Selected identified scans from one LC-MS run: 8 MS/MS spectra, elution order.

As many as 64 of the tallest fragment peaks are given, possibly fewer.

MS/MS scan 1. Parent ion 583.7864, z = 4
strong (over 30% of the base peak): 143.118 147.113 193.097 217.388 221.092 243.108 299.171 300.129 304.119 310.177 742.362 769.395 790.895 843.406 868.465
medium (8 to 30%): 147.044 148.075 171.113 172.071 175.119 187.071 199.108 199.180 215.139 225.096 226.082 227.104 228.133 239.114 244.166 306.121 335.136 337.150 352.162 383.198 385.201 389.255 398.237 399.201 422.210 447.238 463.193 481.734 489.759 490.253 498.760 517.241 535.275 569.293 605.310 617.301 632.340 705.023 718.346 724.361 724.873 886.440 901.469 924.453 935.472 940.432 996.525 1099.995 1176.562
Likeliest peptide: YGNQVGEHTLGPVHTHSAHYK (0.99)
Calculated monoisotopic mass: 2331.1145 Da
Error: +0.9 ppm
Bond coverage: 10 of 20
Ions assigned:
ion	m/z
y1+	147.113
a2+	193.097
b2+	221.092
internal GNQ	300.129
y2+	310.177
b3+	335.136
internal GNQV	399.201
y7++	422.210
y3+	447.238
b4+	463.193
y8-H2O++	481.734
y5+	605.310
y11++	617.301
y6-H2O+	724.361
y6+	742.362
y7+	843.406
y17++	935.472

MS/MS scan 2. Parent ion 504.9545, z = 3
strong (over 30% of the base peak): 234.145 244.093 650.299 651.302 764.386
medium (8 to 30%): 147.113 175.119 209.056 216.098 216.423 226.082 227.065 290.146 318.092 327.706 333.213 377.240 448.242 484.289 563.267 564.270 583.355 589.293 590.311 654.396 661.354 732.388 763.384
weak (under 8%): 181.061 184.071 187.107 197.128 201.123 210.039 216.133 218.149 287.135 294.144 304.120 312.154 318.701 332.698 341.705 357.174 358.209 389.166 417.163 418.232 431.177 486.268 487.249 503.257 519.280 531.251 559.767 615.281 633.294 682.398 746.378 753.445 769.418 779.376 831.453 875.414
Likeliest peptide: GRKPGSVVAAATAEAK (0.90)
Calculated monoisotopic mass: 1511.8420 Da
Error: -0.2 ppm
Bond coverage: 8 of 15
Organism: Bos taurus
Ions assigned:
ion	m/z
y1+	147.113
y2-NH3+	201.123
y2+	218.149
b7-H2O++	332.698
b7++	341.705
y4+	418.232
y5+	519.280
y6+	590.311
y7+	661.354
b7+	682.398
y8+	732.388
y9+	831.453
Looks chimeric with: DQLSDDVSK (2+, m/z 503.74): y2+ 234.145, b2+ 244.093, y3+ 333.213, b3+ 357.174, y4+ 448.242, y5+ 563.267, y6+ 650.299, y7+ 763.384

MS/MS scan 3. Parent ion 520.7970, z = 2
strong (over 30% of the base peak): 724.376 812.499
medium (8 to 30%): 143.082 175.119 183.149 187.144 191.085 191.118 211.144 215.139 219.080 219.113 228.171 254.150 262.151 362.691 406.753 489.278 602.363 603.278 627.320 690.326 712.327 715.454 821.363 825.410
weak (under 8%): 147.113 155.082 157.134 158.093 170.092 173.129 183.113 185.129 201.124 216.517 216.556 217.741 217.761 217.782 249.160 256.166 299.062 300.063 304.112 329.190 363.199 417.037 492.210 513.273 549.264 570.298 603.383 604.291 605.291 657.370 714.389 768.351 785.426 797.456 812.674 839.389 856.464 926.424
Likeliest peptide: AIAAGPAGSLGR (0.90)
Calculated monoisotopic mass: 1039.5774 Da
Error: +1.9 ppm
Bond coverage: 6 of 11
Organism: Bos taurus
Ions assigned:
ion	m/z
a2+	157.134
y1-NH3+	158.093
y1+	175.119
b2+	185.129
a3+	228.171
b3+	256.166
y7++	329.190
y5+	489.278
y7+	657.370
y8+	714.389
y9+	785.426
y10+	856.464
Looks chimeric with: LSAYLDDSR (2+, m/z 520.26): b2+ 201.124, y2+ 262.151, y5+ 605.291, y6+ 768.351, y7+ 839.389, y8+ 926.424

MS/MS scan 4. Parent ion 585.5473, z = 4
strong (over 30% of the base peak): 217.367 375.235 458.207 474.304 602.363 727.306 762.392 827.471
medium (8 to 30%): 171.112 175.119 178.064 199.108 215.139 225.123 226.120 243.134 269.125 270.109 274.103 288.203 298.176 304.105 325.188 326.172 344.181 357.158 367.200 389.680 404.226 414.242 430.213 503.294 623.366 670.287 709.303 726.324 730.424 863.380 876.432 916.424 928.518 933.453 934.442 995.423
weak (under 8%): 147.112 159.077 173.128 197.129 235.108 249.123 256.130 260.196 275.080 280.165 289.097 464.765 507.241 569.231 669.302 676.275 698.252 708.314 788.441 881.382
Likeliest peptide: SADFQTNAC(+57.02)VTAARPVPQHIR (0.90)
Calculated monoisotopic mass: 2338.1600 Da
Error: +0.0 ppm
Bond coverage: 6 of 20
Organism: Bos taurus
Ions assigned:
ion	m/z
b2+	159.077
y1+	175.119
b3+	274.103
y2+	288.203
y11++	623.366
y14++	788.441
Looks chimeric with: ELTPQVVSAAR (2+, m/z 585.83): b2+ 243.134, b3+ 344.181, y4+ 404.226, y5+ 503.294, y6+ 602.363, y7+ 730.424, y8+ 827.471, y9+ 928.518

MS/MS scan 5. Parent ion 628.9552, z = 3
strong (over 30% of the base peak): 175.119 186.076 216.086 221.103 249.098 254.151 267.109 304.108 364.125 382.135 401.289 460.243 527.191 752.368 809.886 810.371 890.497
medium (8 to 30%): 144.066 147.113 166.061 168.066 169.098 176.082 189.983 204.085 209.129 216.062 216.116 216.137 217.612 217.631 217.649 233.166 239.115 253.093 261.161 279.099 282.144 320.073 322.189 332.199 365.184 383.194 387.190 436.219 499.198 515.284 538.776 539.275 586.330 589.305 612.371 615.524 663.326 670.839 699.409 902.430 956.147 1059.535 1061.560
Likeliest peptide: EHDYYTPTGEFRVDR (0.90)
Calculated monoisotopic mass: 1883.8438 Da
Error: -0.0 ppm
Bond coverage: 6 of 14
Organism: Bos taurus
Ions assigned:
ion	m/z
y1+	175.119
a2+	239.115
b2-H2O+	249.098
b2+	267.109
b3-H2O+	364.125
b3+	382.135
b4-H2O+	527.191
y9++	538.776
y9++ M+1	539.275
y10++	589.305
y11++	670.839
y12++	752.368
y13++	809.886
y9-NH3+	1059.535

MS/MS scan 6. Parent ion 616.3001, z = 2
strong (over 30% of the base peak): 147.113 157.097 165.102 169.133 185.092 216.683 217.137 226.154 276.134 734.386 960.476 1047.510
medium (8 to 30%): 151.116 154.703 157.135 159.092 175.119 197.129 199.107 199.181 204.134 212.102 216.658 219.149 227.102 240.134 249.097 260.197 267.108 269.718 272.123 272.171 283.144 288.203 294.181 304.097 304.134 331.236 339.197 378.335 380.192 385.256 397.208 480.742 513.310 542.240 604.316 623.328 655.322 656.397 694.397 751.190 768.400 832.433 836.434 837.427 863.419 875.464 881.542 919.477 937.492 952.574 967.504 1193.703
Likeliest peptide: SPSPEFSDLPR (0.99)
Calculated monoisotopic mass: 1230.5881 Da
Error: -2.0 ppm
Bond coverage: 7 of 10
Organism: Bos taurus
Ions assigned:
ion	m/z
a2+	157.097
y1+	175.119
b2+	185.092
b3+	272.123
y2+	272.171
y3+	385.256
y8++	480.742
y6+	734.386
y7+	863.419
y8+	960.476
y9+	1047.510
Looks chimeric with: FQEHIIQAPKPVEAIK (3+, m/z 616.68): y1+ 147.113, y2+ 260.197, b2+ 276.134, y3+ 331.236, b5+ 655.322, y6+ 656.397, b6+ 768.400, y8+ 881.542, y9+ 952.574, b8+ 967.504

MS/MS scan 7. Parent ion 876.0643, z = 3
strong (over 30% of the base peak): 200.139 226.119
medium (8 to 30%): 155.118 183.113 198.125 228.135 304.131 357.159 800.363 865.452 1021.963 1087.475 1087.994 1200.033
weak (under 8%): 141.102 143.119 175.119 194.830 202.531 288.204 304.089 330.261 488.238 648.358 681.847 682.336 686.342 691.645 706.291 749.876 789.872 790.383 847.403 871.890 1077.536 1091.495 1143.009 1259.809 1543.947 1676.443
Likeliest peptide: NIPQMSFDDTDREPDQTFSLNR (0.90)
Calculated monoisotopic mass: 2625.1765 Da
Error: -2.1 ppm
Bond coverage: 9 of 21
Organism: Bos taurus
Ions assigned:
ion	m/z
y1+	175.119
internal PQ-CO	198.125
a2+	200.139
internal PQ	226.119
b2+	228.135
internal PQM	357.159
y11++	681.847
internal PQMSFD	706.291
y13++	789.872
y20+++	800.363
y14++	847.403
y7+	865.452
y17++	1021.963
y9+	1077.536
y18++	1087.475
y19-NH3++	1143.009
y20++	1200.033

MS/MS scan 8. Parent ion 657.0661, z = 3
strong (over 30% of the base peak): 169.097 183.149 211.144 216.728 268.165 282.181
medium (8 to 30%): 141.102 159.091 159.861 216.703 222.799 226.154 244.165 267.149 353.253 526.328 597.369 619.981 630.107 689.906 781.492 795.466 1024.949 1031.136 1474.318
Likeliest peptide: LPAVPLPSAQTLALAGPKPK (0.90)
Calculated monoisotopic mass: 1968.1772 Da
Error: -0.4 ppm
Bond coverage: 6 of 19
Organism: Bos taurus
Ions assigned:
ion	m/z
a2+	183.149
b2+	211.144
y2-H2O+	226.154
y2+	244.165
internal PAV	268.165
b3+	282.181
y6+	597.369
y14++	689.906
y8+	781.492

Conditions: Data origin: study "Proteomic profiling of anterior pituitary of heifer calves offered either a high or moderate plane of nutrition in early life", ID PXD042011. Derived from Bos taurus. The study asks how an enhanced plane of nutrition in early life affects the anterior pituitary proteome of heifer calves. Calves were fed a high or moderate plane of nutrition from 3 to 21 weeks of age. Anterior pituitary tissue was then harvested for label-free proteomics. Recorded for this sample: material: anterior pituitary; treatment: high plane of nutrition; time: 21 weeks of age. Digestion protease: trypsin. For these measurements the instrument was Q Exactive HF and fragmentation was done by HCD.